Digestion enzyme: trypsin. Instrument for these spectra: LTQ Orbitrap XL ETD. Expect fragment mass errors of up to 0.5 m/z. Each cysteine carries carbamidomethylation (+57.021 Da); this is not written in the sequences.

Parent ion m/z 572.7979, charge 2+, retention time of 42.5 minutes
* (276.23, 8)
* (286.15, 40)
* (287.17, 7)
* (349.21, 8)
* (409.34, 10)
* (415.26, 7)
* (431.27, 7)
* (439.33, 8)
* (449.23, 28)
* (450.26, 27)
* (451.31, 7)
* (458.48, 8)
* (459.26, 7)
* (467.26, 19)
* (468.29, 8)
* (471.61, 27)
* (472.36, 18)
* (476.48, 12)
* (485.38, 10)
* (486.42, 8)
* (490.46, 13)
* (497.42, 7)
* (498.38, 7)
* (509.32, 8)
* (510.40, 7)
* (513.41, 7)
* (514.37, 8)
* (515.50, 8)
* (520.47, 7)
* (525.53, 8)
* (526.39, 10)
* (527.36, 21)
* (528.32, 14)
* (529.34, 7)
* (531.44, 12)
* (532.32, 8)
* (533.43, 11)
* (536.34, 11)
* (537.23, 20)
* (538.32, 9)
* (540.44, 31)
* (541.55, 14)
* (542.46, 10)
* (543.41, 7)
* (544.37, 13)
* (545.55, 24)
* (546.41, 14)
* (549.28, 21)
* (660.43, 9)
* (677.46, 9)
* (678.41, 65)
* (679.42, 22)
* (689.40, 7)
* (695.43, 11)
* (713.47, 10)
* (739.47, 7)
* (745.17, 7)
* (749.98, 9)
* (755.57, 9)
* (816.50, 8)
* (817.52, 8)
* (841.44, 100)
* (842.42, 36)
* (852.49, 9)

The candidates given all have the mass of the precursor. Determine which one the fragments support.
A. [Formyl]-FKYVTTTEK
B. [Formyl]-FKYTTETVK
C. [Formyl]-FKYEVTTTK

C ([Formyl]-FKYEVTTTK). Per candidate, the matched b and y ions number 5 for A, 6 for B and 9 for C.

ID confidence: probable, 85%
Matched peaks:
* 349.21 = y(3)
* 549.28 = y(5)
* 678.41 = y(6)
* 841.44 = y(7)
* 485.38 = y(8)^2+
* 467.26 = b(3)
* 695.43 = b(5)
* 286.15 = b(2)-H2O
* 449.23 = b(3)-H2O
* 276.23 = a(2)
* 439.33 = a(3)
* 450.26 = y(4) or b(3)-NH3
* 468.29 = b(3) isotope
* 679.42 = y(6) isotope
* 842.42 = y(7) isotope